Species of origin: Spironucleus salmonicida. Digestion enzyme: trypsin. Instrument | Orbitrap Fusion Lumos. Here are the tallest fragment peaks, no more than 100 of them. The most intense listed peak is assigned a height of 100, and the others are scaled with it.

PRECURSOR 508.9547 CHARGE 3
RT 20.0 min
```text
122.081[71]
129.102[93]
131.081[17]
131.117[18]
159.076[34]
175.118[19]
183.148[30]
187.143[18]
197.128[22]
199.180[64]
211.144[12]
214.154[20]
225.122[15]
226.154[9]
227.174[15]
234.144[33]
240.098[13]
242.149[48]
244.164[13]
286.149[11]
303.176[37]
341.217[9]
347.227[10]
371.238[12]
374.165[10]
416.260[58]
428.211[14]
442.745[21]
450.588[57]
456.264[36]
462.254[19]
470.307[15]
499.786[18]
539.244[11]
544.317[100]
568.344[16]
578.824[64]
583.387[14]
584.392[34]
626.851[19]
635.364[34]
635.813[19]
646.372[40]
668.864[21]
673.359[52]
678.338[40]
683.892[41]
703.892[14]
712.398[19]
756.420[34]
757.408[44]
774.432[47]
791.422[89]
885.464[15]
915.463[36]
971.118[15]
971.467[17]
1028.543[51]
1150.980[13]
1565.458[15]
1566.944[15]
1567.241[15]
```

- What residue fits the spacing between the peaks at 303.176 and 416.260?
  Gap of 113.084 observed, consistent with residue mass 113.084 for leucine or isoleucine (L/I).

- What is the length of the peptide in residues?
  The peptide has 13 residues.

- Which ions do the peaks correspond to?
  175.118 y1 +R, 303.176 y2 +Q, 416.260 y3 +L, 544.317 y4 +Q, 673.359 y5 +E, 915.463 y7 +NQ, 1028.543 y8 +L, 578.824 y9 2+ +K, 635.364 y10 2+ +I, 683.892 y11 2+ +P, 456.264 y11 3+, 712.398 y12 2+ +G, 159.076 b2 +TG, 286.149 y2-NH3, 626.851 y10-NH3 2+, 703.892 y12-NH3 2+, 131.081 a2

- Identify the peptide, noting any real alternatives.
  TGPIKLNQEQLQR
ID confidence: 99%
Next best: nothing close